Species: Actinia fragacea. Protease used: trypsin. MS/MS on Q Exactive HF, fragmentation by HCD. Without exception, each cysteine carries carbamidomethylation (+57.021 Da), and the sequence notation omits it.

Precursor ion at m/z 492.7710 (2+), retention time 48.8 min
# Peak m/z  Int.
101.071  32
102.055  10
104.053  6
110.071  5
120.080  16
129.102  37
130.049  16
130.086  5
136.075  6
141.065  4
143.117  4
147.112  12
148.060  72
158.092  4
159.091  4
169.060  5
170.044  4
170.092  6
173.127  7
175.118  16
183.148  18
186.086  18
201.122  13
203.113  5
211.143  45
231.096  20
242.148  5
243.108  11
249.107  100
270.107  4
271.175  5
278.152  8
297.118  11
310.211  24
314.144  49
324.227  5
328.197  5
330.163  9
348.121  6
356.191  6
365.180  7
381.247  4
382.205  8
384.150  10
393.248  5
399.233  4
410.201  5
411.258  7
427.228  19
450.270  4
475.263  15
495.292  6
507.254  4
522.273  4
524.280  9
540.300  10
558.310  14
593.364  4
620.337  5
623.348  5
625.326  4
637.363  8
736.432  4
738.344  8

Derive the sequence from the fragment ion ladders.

Taking the precursor at m/z 492.7710 with its charge of 2+, we get a neutral mass of 983.527 Da.

y ladder from the C-terminus, baseline water + proton = 19.018:
y1 148.060: +129.042 = E
y2 249.107: +101.047 = T
y(n) 558.310: +309.203 = a gap of unknown composition
End of the y ladder to MH+: 426.22 = a gap of unknown composition

Beginning at a proton (1.007), read the b ions from the N-terminus:
b2 186.086: +185.079 = a gap that may be A + N, or G + Q (this step gives no order)
b3 314.144: +128.058 = Q
b4 427.228: +113.084 = L/I
b5 524.280: +97.052 = P
b6 637.363: +113.083 = L/I
b7 736.432: +99.069 = V
(MH+ - H2O) less the final b ion: 230.09 = a gap that may be E + T, or M + V (this step gives no order)

The steps fix {185.079}QLPLVTE, where a mass stands for residues that they leave open. Each L may be isoleucine.

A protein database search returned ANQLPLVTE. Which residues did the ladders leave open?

AN weighs 185.080, for the gap of 185.079.
The whole peptide comes to 983.529 Da, against 983.527 measured.

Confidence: high
Interpreted peaks:
148.06: y1+
249.11: y2+
558.31: y5+
186.09: b2+
314.14: b3+
427.23: b4+
524.28: b5+
637.36: b6+
736.43: b7+
130.05: y1-H2O+
231.10: y2-H2O+
330.16: y3-H2O+
540.30: y5-H2O+
169.06: b2-NH3+
297.12: b3-NH3+
410.20: b4-NH3+
507.25: b5-NH3+
620.34: b6-NH3+
158.09: a2+
399.23: a4+
173.13: int VT-CO
183.15: int LP-CO
201.12: int VT
211.14: int LP
242.15: int QL
243.11: int NQ
310.21: int PLV
324.23: int LPL
356.19: int NQL
411.26: int PLVT
101.07: imm(Q)
102.06: imm(E)